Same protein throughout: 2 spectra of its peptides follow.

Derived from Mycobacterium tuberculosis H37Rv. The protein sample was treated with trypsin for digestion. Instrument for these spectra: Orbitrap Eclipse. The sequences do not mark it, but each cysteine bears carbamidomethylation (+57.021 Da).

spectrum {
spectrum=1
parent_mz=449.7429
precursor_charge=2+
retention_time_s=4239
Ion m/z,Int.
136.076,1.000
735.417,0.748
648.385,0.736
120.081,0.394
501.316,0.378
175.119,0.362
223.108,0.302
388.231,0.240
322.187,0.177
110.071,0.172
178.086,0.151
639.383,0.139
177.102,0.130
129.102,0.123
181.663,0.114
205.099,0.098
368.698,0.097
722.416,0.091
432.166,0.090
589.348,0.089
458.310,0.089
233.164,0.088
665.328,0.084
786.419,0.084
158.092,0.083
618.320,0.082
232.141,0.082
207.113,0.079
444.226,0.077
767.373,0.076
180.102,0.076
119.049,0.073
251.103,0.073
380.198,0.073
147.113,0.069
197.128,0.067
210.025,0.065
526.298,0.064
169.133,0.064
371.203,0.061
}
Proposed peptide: YSFINVR (confidence 0.99)
Identified fragments: {"120.081": "immonium F", "136.076": "immonium Y", "158.092": "y1-NH3", "175.119": "y1", "223.108": "a2", "251.103": "b2", "371.203": "y3-NH3", "388.231": "y3", "501.316": "y4", "648.385": "y5", "735.417": "y6"}

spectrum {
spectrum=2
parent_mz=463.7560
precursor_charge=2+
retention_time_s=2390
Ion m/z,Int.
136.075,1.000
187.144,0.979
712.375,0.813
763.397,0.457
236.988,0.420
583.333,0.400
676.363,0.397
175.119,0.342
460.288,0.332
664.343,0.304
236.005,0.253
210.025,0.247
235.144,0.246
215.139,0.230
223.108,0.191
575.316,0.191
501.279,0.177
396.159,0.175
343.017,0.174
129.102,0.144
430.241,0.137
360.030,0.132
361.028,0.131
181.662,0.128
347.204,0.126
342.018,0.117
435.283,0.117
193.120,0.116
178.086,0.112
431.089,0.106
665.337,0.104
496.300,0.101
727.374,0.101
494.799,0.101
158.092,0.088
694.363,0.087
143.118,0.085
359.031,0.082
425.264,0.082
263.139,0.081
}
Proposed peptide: TLESALHR (confidence 0.99)
Identified fragments: {"158.092": "y1-NH3", "175.119": "y1", "187.144": "a2", "215.139": "b2", "425.264": "y3", "496.300": "y4", "583.333": "y5", "694.363": "y6-H2O", "712.375": "y6"}
Probably co-isolated: YSTDLTAR [z=2] - y3 347.204, y4 460.288, y5 575.316, y6 676.363, y7 763.397

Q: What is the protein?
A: Ribonuclease HII (rnhB, P9WH01).

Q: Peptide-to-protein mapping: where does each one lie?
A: TLESALHR (22-29), YSFINVR (210-216).

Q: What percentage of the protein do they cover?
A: Covered: 15 of 264 residues = 6%.